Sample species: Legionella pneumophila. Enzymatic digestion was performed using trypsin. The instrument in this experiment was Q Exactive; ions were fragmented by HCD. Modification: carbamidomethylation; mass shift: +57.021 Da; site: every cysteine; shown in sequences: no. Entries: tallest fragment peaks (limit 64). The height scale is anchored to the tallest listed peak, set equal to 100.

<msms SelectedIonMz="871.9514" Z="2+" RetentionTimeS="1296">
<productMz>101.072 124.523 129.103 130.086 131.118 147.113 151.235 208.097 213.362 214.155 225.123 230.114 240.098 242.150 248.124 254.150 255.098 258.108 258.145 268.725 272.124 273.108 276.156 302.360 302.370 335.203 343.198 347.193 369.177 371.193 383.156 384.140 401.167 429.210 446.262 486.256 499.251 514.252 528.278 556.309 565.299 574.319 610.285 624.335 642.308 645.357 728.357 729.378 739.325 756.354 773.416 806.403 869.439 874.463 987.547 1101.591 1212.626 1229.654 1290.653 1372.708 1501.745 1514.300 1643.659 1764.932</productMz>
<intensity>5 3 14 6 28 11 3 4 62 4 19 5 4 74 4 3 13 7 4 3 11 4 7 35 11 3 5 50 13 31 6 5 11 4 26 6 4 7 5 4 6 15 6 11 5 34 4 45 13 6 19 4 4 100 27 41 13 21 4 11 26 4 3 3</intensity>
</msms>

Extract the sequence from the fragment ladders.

The precursor at m/z 871.9514, charge 2+, has a neutral mass of 1741.888 Da.

y series, C-terminal residue first, counted from water plus a proton (19.018):
y1 147.113: +128.095 = K
y2 276.156: +129.043 = E
y3 347.193: +71.037 = A
y4 446.262: +99.069 = V
y5 574.319: +128.057 = Q
y6 645.357: +71.038 = A
y7 773.416: +128.059 = Q
y8 874.463: +101.047 = T
y9 987.547: +113.084 = L/I
y10 1101.591: +114.044 = N
y11 1229.654: +128.063 = Q
y12 1372.708: +143.054 = E(+14.02)
y13 1501.745: +129.037 = E
Final y -> MH+: 241.15 = tentatively L/I + Q, order unknown

b series, N-terminal residue first, counted from a proton (1.007):
b2 242.150: +241.143 = tentatively L/I + Q, order unknown
b3 371.193: +129.043 = E
b4 514.252: +143.059 = E(+14.02)
b5 642.308: +128.056 = Q
b6 756.354: +114.046 = N
b7 869.439: +113.085 = L/I

What the steps support is <241.143>EE[Methyl]QNLTQAQVAEK; they leave the rest open. Leu and Ile weigh the same, so both are written L.

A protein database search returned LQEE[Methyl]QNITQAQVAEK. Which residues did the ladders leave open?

241.143 = LQ (calculated 241.143)
Total: 1741.885 Da calculated, 1741.888 Da from the precursor.

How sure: 90%
Ions assigned:
101.072 → imm. Q
129.103 → y1-18
130.086 → y1-17
147.113 → y1
214.155 → a2
225.123 → b2-17
230.114 → int(TQ)
240.098 → int(QE-18)
242.150 → b2
255.098 → int(EE[Methyl]-18)
258.108 → int(QE)
258.145 → y2-18
272.124 → int(E[Methyl]Q)
273.108 → int(EE[Methyl])
276.156 → y2
343.198 → a3
347.193 → y3
371.193 → b3
383.156 → int(QEE[Methyl]-18)
401.167 → int(QEE[Methyl])
429.210 → int(TQAQ)
446.262 → y4
486.256 → a4
499.251 → int(E[Methyl]QNI)
514.252 → b4
556.309 → y5-18
574.319 → y5
642.308 → b5
645.357 → y6
728.357 → a6
739.325 → b6-17
756.354 → b6
773.416 → y7
806.403 → y14-18^2
869.439 → b7
874.463 → y8
987.547 → y9
1101.591 → y10
1212.626 → y11-17
1229.654 → y11
1372.708 → y12
1501.745 → y13